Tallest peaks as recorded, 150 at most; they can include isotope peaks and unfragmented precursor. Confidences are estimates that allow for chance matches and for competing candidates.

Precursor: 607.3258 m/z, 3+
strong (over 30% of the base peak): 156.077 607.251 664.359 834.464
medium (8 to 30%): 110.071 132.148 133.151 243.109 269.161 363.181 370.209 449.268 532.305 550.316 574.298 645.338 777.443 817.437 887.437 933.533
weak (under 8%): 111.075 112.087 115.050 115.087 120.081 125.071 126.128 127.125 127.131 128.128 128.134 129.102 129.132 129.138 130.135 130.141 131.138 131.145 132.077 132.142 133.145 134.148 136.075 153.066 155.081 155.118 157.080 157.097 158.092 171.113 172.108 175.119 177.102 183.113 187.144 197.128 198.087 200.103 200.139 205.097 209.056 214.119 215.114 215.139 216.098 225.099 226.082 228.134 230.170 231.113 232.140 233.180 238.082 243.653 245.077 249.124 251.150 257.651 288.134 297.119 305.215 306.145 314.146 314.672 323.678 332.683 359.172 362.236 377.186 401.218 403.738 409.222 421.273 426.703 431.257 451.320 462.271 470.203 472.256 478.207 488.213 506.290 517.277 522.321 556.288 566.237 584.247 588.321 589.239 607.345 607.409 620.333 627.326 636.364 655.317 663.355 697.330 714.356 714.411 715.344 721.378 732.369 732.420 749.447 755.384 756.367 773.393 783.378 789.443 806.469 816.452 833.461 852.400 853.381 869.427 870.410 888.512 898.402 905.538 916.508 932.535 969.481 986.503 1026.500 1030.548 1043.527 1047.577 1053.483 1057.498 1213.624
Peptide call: (tmtpro)-GSTNLGVNQAGFTLH
Assignment confidence: confident
Mods: a TMTpro tag on the N-terminus; Calculated monoisotopic mass: 1818.9549 Da; Share of listed intensity explained: 74%; Bonds covered: 14 of 14; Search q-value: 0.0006; Organism: Rattus norvegicus; Stretches of unproven order: none
Peak labels: 156.077 is y1; 269.161 is y2; 370.209 is y3; 517.277 is y4; 574.298 is y5; 645.338 is y6; 773.393 is y7; 887.437 is y8; 986.503 is y9; 1043.527 is y10; 362.236 is b1; 449.268 is b2; 550.316 is b3; 664.359 is b4; 777.443 is b5; 834.464 is b6; 933.533 is b7; 1047.577 is b8; 251.150 is y2-H2O; 556.288 is y5-H2O; 627.326 is y6-H2O; 755.384 is y7-H2O; 756.367 is y7-NH3; 869.427 is y8-H2O; 870.410 is y8-NH3; 969.481 is y9-NH3; 1026.500 is y10-NH3; 431.257 is b2-H2O; 532.305 is b3-H2O; 816.452 is b6-H2O; 817.437 is b6-NH3; 916.508 is b7-NH3; 1030.548 is b8-NH3; 421.273 is a2; 522.321 is a3; 636.364 is a4; 749.447 is a5; 806.469 is a6; 905.538 is a7; 129.102 is int GV-CO; 157.097 is int GV; 171.113 is int LG; 172.108 is int QA-CO; 177.102 is int GF-CO; 187.144 is int TL-CO; 197.128 is int TL-H2O; 198.087 is int TN-H2O; 200.103 is int QA; 200.139 is int NL-CO; 205.097 is int GF; 214.119 is int VN; 215.114 is int NQ-CO; 215.139 is int TL; 216.098 is int TN; 228.134 is int NL; 231.113 is int FT-H2O; 243.109 is int NQ; 249.124 is int FT; 288.134 is int GFT-H2O; 306.145 is int GFT; 314.146 is int NQA; 110.071 is H immonium; 120.081 is F immonium; 305.215 is tag ion; 126.128 is reporter; 127.125 is reporter; 127.131 is reporter; 128.128 is reporter; 128.134 is reporter; 129.132 is reporter; 129.138 is reporter; 130.135 is reporter; 130.141 is reporter; 131.138 is reporter; 131.145 is reporter; 132.142 is reporter; 132.148 is reporter; 133.145 is reporter; 133.151 is reporter; 134.148 is reporter; 111.075 is H immonium 13C; 157.080 is y1 13C

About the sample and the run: The material is from Rattus norvegicus. Recorded for this sample: material: hippocampus; time: young adult (8 weeks old at start); tmt mix: ethanol gavage and water gavage rats; fraction: 3. The proteins were cleaved with trypsin. Mass spectrometer used: Q Exactive HF.